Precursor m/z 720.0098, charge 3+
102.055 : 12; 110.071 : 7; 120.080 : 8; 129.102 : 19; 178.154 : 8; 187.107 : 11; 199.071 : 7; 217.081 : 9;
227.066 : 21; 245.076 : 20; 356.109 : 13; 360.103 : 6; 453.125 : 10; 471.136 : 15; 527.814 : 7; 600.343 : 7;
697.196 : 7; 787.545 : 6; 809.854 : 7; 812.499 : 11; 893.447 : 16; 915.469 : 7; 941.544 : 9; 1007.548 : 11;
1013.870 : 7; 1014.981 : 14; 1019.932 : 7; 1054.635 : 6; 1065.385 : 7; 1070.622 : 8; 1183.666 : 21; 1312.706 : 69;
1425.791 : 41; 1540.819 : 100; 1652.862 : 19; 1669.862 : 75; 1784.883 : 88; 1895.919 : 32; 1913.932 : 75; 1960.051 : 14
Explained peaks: 102.055: a1; 187.107: y2; 217.081: a2; 227.066: b2-H2O; 245.076: b2; 356.109: b3-H2O; 360.103: internal-DED; 471.136: b4-H2O; 527.814: y9++; 600.343: y5; 812.499: y7; 941.544: y8; 1014.981: y17++; 1183.666: y10; 1312.706: y11; 1425.791: y12; 1540.819: y13; 1669.862: y14; 1784.883: y15; 1895.919: y16-H2O; 1913.932: y16
Best match: EDEDEDLEELEVLERKPA, probability 99%
Formula: C90H144N22O39
Calculated mass: 2156.9961 Da
Backbone bonds with an ion: 13 of 17
Protein match: Reticulon (RTN4, F1N405)
Observed mass: 2157.008 Da

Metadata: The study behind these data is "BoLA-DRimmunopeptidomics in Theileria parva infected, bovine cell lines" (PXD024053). The sample is from Bos taurus. No protease step here; the peptides were measured undigested.